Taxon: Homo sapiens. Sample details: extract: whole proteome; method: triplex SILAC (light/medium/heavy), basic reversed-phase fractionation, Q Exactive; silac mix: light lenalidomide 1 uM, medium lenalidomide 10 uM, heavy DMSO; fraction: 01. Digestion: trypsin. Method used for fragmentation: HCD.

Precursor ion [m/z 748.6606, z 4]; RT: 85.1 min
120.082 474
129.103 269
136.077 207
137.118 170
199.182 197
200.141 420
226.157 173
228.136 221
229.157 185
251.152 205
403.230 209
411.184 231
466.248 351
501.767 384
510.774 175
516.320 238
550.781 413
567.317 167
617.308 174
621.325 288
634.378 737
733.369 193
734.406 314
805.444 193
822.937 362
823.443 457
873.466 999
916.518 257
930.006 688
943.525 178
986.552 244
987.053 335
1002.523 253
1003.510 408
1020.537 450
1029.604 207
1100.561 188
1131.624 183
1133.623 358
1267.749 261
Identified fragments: y3 at 403.230, y4 at 516.320, y8 at 943.525, y11 at 1267.749, y11(2+) at 634.378, y14(2+) at 822.937, y15(2+) at 873.466, y16(2+) at 930.006, y17(2+) at 986.552, b2 at 251.152, b3 at 411.184, b5 at 621.325, b6 at 734.406, b7 at 805.444, b10 at 1020.537, b10(2+) at 510.774, b11 at 1133.623, b11(2+) at 567.317, y1-H2O at 129.103, b9-H2O(2+) at 466.248, b10-H2O at 1002.523, b10-H2O(2+) at 501.767, int(QV-CO) at 200.141, int(PK) at 226.157, int(QV) at 228.136, immonium F at 120.082, y14(2+) iso1 at 823.443, y17(2+) iso1 at 987.053
Leading candidate: IHC[Carbamidomethyl]PLLAGSALITFDDPKVAEQVLQQK, 0.99
Modified residues: carbamidomethylation on C3 | Molecular formula: C134H219N35O40S | Theoretical neutral mass: 2990.5899 Da | Protein's organism: Homo sapiens | Neutral mass: 2990.613 Da | Order not shown by the fragments: I1-H2, P4-L5, G8-A10, F14-D16, P17-V19, A20-V23, Q25-K27